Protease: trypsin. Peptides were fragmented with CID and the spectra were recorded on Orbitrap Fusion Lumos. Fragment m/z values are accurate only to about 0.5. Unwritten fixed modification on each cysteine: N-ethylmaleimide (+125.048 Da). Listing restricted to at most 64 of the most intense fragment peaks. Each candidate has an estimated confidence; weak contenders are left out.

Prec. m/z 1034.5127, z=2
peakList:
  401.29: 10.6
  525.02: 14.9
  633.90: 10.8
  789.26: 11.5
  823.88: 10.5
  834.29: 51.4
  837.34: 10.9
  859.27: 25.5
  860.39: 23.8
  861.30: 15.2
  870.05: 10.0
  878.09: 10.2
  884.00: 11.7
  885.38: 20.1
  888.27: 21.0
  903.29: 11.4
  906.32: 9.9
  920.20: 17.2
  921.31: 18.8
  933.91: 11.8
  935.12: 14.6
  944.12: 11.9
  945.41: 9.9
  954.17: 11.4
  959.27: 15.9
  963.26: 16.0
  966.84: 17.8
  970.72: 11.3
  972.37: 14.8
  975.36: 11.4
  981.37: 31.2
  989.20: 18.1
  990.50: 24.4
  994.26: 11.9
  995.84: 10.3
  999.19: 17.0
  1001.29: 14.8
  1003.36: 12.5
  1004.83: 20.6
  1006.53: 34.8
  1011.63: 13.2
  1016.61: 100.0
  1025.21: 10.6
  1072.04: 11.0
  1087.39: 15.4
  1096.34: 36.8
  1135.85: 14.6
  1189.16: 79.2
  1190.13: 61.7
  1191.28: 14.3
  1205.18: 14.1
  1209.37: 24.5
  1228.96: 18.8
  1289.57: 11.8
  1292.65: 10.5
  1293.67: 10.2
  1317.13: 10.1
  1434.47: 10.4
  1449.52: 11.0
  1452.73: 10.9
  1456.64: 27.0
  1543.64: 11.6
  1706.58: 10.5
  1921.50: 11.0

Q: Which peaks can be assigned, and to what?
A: 525.02: y5; 834.29: y8 +PVI; 981.37: y9 +F; 1096.34: y10 +D; 1209.37: y11 +L; 1452.73: y13 +DQ; 859.27: b8; 972.37: b9 +L; 1087.39: b10 +D; 1543.64: b14; 1706.58: b15 +Y; 1025.21: precursor-H2O++

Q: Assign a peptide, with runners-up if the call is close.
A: {"SLNATEDQLDFPVIYGSAK": "confident, 99%"}